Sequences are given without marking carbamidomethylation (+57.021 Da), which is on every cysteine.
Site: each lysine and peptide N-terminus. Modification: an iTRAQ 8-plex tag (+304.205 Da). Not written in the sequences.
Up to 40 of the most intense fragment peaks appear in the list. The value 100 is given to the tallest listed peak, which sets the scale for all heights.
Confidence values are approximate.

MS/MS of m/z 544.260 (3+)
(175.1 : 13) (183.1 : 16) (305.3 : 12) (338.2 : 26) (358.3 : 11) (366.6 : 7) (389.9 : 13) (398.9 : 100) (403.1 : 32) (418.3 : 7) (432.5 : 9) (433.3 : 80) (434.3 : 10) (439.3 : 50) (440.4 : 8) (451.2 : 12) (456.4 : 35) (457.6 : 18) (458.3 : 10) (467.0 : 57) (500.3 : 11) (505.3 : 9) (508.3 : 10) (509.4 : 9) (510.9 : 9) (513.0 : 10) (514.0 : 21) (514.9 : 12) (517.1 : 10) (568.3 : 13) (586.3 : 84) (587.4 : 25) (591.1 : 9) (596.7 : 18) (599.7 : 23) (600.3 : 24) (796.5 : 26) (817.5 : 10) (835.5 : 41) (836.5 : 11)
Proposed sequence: QN(deam)GDDPLM(ox)TYR
Conf.: 85%
Modified residues: deamidation on N2 and oxidation on M8
Formula: C61[13C]7H107N18[15N]O25S
Calculated monoisotopic mass: 1629.7611 Da
Share of listed intensity explained: 70%
Cleavages seen: 9 of 10
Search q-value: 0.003
Precursor neutral mass: 1629.758 Da
Marked peaks:
y1 +R: 175.1
y2 +Y: 338.2
y3 +T: 439.3
y4 +M(ox): 586.3
y6 +PL: 796.5
y6++: 398.9
y7++ +D: 456.4
y8++ +D: 514.0
y10++ +N(deam)G: 599.7
b1 +Q: 433.3
b5: 835.5
b5++: 418.3
b6++ +P: 467.0
b8++ +LM(ox): 596.7
y4-H2O: 568.3
y6-H2O++: 389.9
b1 isotope: 434.3
y3 isotope: 440.4
b5 isotope: 836.5

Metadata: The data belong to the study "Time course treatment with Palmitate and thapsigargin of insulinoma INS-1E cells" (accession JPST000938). This one is from Rattus rattus. Digestion: trypsin. Instrument: LTQ Orbitrap Velos, CID. Fragments were measured at unit resolution, so match them within 0.5 m/z.